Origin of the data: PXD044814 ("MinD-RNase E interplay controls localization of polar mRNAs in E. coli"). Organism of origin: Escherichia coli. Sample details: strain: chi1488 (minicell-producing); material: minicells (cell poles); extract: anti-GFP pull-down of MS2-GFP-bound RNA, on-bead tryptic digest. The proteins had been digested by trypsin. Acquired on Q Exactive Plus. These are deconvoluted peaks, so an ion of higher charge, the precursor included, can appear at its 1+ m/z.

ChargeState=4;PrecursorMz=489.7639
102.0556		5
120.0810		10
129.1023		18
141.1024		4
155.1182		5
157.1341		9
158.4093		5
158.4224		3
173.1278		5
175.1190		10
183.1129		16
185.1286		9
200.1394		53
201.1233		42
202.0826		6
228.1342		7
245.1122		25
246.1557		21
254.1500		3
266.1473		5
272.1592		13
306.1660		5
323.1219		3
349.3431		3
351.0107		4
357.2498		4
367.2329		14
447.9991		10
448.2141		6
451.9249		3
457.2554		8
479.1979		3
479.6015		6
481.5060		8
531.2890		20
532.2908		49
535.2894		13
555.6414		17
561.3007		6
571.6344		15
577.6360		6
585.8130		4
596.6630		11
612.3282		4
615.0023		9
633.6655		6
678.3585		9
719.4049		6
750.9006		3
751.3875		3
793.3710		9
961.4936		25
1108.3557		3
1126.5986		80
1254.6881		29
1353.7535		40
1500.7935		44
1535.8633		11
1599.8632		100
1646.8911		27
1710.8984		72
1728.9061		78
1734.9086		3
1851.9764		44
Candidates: {"NLEVM(ox)VKGPGPGRESTIR": 0.90}
Modifications: oxidation on M5
Chemical formula: C82H142N26O27S
Monoisotopic mass: 1955.0258 Da
Explained intensity: 50%
Bond coverage: 8 of 17
From protein: Small ribosomal subunit protein uS11 (rpsK, P0A7S1)
Location: 81-98
Taxon: Escherichia coli
Fragment ions:
- 102.0556: immonium E
- 175.1190: y1
- 200.1394: a2
- 228.1342: b2
- 451.9249: y13 3+
- 535.2894: y10 2+
- 750.9006: y14 2+
- 1126.5986: y11
- 1254.6881: y12
- 1353.7535: y13
- 1500.7935: y14
- 1535.8633: y15-CH4SO
- 1599.8632: y15
- 1710.8984: y16-H2O
- 1728.9061: y16